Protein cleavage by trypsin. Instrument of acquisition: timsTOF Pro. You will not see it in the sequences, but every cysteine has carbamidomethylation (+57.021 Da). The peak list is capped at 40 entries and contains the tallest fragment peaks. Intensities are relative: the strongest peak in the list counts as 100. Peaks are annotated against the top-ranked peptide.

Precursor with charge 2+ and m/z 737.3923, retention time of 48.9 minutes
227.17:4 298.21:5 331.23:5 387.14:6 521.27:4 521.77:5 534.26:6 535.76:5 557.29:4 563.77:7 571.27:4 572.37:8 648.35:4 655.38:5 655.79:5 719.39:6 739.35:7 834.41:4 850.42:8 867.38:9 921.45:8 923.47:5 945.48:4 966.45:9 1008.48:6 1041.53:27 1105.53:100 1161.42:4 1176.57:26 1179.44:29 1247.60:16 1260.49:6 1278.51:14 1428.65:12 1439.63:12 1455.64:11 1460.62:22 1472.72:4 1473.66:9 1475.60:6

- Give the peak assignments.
  227.17 [b2]; 298.21 [b3]; 571.27 [internal PSSDAL]; 648.35 [y5]; 655.38 [y6-CH4SO]; 719.39 [y6]; 834.41 [y7]; 921.45 [y8]; 1008.48 [y9]; 1041.53 [y10-CH4SO]; 1105.53 [y10]; 1176.57 [y11]; 1247.60 [y12]

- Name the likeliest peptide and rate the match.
  ILAAPSSDALNVM[Oxidation]R, probability 0.99

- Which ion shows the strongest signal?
  Ion y10 is the peak at m/z 1105.53: the last 10 residues (PSSDALNVMR), charge 1+.

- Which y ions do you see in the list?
  y5, y6, y7, y8, y9, y10, y11 and y12.

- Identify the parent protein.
  UDP-glucose ceramide glucosyltransferase-like 1 (LOC110495750, A0A8C7SMG8, Oncorhynchus mykiss), residues 326 to 339 (other genes whose proteins hold it: 6).